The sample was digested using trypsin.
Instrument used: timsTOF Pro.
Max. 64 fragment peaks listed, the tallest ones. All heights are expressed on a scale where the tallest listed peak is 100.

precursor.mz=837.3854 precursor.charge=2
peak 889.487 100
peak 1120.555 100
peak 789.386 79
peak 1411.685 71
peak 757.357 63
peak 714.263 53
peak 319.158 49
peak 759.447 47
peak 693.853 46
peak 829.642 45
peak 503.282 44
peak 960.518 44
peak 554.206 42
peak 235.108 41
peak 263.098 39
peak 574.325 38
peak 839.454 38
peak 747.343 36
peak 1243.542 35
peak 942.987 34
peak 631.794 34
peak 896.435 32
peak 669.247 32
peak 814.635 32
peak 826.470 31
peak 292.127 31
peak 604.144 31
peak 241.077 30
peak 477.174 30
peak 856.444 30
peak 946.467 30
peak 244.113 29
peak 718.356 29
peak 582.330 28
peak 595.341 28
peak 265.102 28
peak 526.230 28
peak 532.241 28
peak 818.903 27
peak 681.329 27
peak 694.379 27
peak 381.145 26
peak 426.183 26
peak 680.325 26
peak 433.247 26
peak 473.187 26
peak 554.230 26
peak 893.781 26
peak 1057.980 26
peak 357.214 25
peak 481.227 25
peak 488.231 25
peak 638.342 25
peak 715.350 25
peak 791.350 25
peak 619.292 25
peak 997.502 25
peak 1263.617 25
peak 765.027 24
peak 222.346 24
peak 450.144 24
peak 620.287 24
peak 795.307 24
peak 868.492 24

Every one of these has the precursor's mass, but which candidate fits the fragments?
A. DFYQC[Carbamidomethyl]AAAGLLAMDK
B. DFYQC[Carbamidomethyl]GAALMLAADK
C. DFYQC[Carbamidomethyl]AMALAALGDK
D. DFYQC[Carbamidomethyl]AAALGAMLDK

Final answer: C, DFYQC[Carbamidomethyl]AMALAALGDK. Ion matches (b and y): 7 for A, 6 for B, 10 for C and 7 for D.

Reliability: 99%
Explained peaks: 235.108 = a2+, 263.098 = b2+, 319.158 = y3+, 503.282 = y5+, 526.230 = a4+, 554.230 = b4+, 574.325 = y6+, 714.263 = b5+, 889.487 = y9+, 960.518 = y10+, 1120.555 = y11+, 1411.685 = y13+